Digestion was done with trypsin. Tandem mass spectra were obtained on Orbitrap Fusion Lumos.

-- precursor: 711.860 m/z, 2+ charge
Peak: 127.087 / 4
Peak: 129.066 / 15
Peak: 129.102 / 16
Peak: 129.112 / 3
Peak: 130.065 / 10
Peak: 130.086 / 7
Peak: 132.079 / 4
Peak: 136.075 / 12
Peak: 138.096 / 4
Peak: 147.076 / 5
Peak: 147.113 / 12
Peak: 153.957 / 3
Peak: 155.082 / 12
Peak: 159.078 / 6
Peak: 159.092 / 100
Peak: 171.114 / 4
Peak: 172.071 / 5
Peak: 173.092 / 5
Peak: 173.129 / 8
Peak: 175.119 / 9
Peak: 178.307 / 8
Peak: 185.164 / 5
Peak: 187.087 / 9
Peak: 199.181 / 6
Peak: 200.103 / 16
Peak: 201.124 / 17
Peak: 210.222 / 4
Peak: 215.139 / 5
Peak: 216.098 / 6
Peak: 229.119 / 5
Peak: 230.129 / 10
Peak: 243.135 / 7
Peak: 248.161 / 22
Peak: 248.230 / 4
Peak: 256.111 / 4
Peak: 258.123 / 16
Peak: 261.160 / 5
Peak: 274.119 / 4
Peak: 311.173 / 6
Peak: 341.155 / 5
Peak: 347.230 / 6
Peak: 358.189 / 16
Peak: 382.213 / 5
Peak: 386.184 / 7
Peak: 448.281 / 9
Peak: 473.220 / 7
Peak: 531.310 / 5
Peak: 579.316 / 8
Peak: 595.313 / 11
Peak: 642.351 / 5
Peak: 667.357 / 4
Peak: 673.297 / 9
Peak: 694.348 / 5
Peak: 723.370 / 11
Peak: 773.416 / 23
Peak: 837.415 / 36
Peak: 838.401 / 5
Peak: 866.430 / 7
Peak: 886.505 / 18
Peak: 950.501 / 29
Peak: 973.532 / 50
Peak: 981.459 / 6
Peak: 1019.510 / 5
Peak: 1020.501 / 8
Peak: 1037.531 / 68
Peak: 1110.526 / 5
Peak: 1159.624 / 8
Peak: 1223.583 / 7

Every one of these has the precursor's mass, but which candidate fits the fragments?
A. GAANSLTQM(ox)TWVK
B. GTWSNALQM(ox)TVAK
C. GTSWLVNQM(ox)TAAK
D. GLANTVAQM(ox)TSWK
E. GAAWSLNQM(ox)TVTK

E. Matched ions (b and y): 3 for A, 2 for B, 2 for C, 2 for D and 13 for E.

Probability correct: 99%
Fragment assignments: 147.113: y1, 248.161: y2, 347.230: y3, 448.281: y4, 595.313: y5, 723.370: y6, 837.415: y7, 950.501: y8, 1037.531: y9, 129.066: b2, 200.103: b3, 386.184: b4, 473.220: b5, 129.102: y1-H2O, 130.086: y1-NH3, 773.416: y7-CH4SO, 886.505: y8-CH4SO, 973.532: y9-CH4SO, 1019.510: y9-H2O, 1020.501: y9-NH3, 358.189: a4, 173.129: internal SL-CO, 201.124: internal SL, 230.129: internal AW-CO, 256.111: internal WS-H2O, 258.123: internal AW, 274.119: internal WS, 159.092: W immonium